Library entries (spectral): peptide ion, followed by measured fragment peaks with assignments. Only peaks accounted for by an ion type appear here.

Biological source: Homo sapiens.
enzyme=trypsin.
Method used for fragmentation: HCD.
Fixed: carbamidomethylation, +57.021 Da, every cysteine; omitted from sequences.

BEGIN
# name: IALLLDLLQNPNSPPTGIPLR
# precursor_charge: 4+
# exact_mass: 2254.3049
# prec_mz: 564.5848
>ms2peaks
157.134		22 a2
175.119		17 y1
184.109		5 int(NP-CO)
185.129		45 b2
193.132		14 y3 2+
199.181		16 int(LL-CO)
201.124		4 int(LD-CO)
202.083		4 int(NS)
212.103		27 int(NP)
227.176		18 int(LL)
229.118		10 int(LD)
242.150		9 int(LQ)
243.109		13 int(QN)
278.151		3 int(PPT-H2O)
281.125		8 int(PNS-H2O)
288.204		5 y2
296.161		4 int(PPT)
298.213		52 b3
299.136		22 int(PNS)
326.147		4 int(NPN)
340.261		4 int(LLL)
342.203		27 int(LLD)
353.183		6 int(PPTG)
356.193		4 int(LQN)
368.229		13 y3-NH3
377.234		11 y7 2+
383.302		11 a4
385.256		100 y3
411.298		29 b4
413.179		8 int(NPNS)
416.757		34 y8-H2O 2+
425.762		57 y8 2+
455.286		19 int(LLLD)
460.272		9 y9-H2O 2+
466.266		3 int(PPTGI)
496.387		6 a5
498.338		11 y4
524.384		11 b5
555.363		35 y5
574.827		9 y11 2+
611.411		5 a6
621.400		8 b6-H2O
623.338		4 y12-NH3 2+
639.409		62 b6
656.410		26 y6
724.498		5 a7
734.484		4 b7-H2O
735.455		30 y7-H2O
752.494		34 b7
753.467		71 y7
832.508		28 y8-H2O
850.515		48 y8
865.577		5 b8
919.538		16 y9-H2O
937.546		19 y9
1033.577		5 y10-H2O
1034.580		6 y10-H2O isotope
1051.584		4 y10
1107.683		5 b10
1130.644		9 y11-H2O
1148.638		11 y11
END
Estimated probability: 99%

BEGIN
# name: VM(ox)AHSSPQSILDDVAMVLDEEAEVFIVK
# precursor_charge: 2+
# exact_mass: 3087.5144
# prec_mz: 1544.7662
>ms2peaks
246.182		18 y2
359.266		11 y3
455.209		24 b4
506.335		82 y4
542.241		11 b5
565.273		9 b6-CH4SO
605.407		38 y5
611.261		26 b6-H2O
629.271		36 b6
734.452		20 y6
790.386		9 b8-CH4SO
805.484		25 y7
854.386		9 b8
934.527		23 y8
1036.491		18 b10-H2O
1054.499		29 b10
1063.564		45 y9
1167.583		9 b11
1168.584		10 b11 isotope
1178.583		33 y10
1282.608		24 b12
1291.679		42 y11
1390.741		29 y12
1391.746		32 y12 isotope
1397.648		34 b13
1422.201		16 b26 2+
1496.702		24 b14
1503.744		20 b15-CH4SO
1504.765		21 y13-NH3
1512.769		100 p-CH4SO 2+
1521.801		20 y13
1535.767		19 p-H2O 2+
1536.258		45 p-NH3 2+
1567.760		15 b15
1592.825		23 y14
1634.778		9 b16-CH4SO
1691.887		39 y15
1698.775		22 b16
1699.789		26 b16 isotope
1733.861		22 b17-CH4SO
1797.853		36 b17
1798.858		48 b17 isotope
1806.902		22 y16
1910.933		24 b18
1911.934		32 b18 isotope
2025.957		10 b19
2035.024		30 y18
2284.021		9 b21
2547.249		8 y23
END
Estimated probability: 99%